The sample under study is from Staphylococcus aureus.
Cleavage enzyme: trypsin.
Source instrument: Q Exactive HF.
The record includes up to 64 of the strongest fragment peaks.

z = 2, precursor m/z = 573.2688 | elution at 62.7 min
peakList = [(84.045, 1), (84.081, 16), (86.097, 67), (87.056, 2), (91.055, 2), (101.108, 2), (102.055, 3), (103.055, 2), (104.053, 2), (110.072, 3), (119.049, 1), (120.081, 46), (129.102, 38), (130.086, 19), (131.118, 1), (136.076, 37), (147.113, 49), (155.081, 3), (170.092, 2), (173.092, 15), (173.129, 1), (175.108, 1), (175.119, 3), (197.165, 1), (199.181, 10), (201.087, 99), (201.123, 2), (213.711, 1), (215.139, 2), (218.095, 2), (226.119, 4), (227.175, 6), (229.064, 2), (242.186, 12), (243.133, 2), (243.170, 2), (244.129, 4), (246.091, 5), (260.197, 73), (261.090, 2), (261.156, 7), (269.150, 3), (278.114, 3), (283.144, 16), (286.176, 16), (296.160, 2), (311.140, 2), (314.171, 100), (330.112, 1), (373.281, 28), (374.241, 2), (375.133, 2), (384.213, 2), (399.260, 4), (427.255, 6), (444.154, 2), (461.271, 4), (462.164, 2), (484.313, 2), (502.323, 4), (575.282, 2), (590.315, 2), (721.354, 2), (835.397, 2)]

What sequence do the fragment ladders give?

The precursor sits at m/z 573.2688 with charge 2+, so the neutral mass is 1144.523 Da.

Take water plus a proton (19.018) as the start and read the y series from the C-terminus:
y1 147.113: +128.095 = K
y2 261.156: +114.043 = N
y3 374.241: +113.085 = L/I
y4 461.271: +87.030 = S
y5 590.315: +129.044 = E
y6 721.354: +131.039 = M
y7 835.397: +114.043 = N
MH+ - last y ion: 310.13 = a gap that fits F + Y (order open)

Combined: [310.13 Da]NMESLNK. These steps give only the mass of each gap. Each L may be isoleucine.

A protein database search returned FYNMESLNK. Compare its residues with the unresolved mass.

FY weighs 310.132, for the gap of 310.13.
The whole peptide comes to 1144.522 Da, against 1144.523 measured.

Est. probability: 0.99
Annotated peaks: y1 (147.113), y2 (261.156), y3 (374.241), y4 (461.271), y5 (590.315), y6 (721.354), y7 (835.397), b2 (311.140), y1-H2O (129.102), y1-NH3 (130.086), y2-NH3 (244.129), a2 (283.144), internal NME (375.133), internal NMES (462.164), imm(E-H2O) (84.045), imm(K-NH3) (84.081), imm(L/I) (86.097), imm(N) (87.056), imm(K) (101.108), imm(E) (102.055), imm(M) (104.053), imm(F) (120.081), imm(Y) (136.076)